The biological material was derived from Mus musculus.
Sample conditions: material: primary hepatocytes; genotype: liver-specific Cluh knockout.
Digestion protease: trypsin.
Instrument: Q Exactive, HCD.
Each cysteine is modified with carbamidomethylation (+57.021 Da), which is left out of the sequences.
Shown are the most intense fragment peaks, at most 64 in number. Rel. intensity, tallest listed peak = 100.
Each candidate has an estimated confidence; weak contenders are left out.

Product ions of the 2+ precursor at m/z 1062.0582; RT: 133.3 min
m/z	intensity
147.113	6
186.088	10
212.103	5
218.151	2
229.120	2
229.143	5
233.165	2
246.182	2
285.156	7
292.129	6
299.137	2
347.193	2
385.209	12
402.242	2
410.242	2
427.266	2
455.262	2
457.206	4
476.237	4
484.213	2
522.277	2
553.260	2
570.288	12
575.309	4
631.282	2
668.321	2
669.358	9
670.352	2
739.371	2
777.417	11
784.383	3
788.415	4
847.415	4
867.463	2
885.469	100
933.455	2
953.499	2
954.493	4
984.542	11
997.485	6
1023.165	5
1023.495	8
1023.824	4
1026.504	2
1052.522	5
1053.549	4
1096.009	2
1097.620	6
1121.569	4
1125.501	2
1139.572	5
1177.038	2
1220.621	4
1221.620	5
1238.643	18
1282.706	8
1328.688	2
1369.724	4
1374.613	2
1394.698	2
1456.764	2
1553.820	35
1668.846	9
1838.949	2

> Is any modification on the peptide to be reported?
No, there is none to report.

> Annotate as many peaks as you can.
{"147.113": "y1 +K", "218.151": "y2 +A", "347.193": "y3 +E", "476.237": "y4 +E", "575.309": "y5 +V", "788.415": "y8 +GGV", "885.469": "y9 +P", "984.542": "y10 +V", "1097.620": "y11 +L", "1282.706": "y13 +GQ", "1369.724": "y14 +S", "1456.764": "y15 +S", "1553.820": "y16 +P", "777.417": "y16²⁺", "1668.846": "y17 +D", "1838.949": "y19 +GL", "186.088": "b2 +GQ", "285.156": "b3 +V", "455.262": "b5 +GL", "570.288": "b6 +D", "1139.572": "b12", "1238.643": "b13 +V", "867.463": "y9-H2O", "553.260": "b6-NH3", "1121.569": "b12-H2O", "1220.621": "b13-H2O", "1221.620": "b13-NH3", "427.266": "a5", "1053.549": "precursor-NH3²⁺", "212.103": "internal PGG", "229.120": "internal LD", "385.209": "internal VGLD", "410.242": "internal PGGVV", "457.206": "internal PSSGQ"}

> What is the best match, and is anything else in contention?
  GQVGLDPSSGQLVPGGVVEEAK	99%

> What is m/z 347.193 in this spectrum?
At m/z 347.193 the ion is y3, which denotes the last 3 residues (EAK), charge 1+.

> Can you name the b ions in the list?
b2, b3, b5, b6, b12 and b13.

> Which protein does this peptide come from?
2-iminobutanoate/2-iminopropanoate deaminase (Rida, P52760), residues 35 to 56.